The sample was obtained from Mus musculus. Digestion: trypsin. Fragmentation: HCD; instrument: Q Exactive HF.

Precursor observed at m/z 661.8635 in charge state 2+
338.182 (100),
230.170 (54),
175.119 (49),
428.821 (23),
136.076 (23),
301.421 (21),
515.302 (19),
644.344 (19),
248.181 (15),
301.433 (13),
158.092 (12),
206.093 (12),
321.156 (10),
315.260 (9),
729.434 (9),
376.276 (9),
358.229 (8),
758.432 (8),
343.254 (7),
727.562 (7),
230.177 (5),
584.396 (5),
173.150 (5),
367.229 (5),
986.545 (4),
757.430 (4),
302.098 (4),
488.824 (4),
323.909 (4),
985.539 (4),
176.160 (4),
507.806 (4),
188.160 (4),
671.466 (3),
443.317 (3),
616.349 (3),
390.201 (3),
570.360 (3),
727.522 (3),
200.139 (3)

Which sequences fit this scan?
1) (tmt)-LGDEILDYR | 99%

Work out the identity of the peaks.
m/z 136.076: imm Y
m/z 158.092: y1-NH3
m/z 175.119: y1
m/z 230.170: intact tag
m/z 302.098: int(GDE)
m/z 315.260: a1
m/z 321.156: y2-NH3
m/z 338.182: y2
m/z 343.254: b1
m/z 515.302: b3
m/z 616.349: a4
m/z 644.344: b4
m/z 729.434: a5
m/z 757.430: b5
m/z 985.539: b7
m/z 986.545: b7 iso1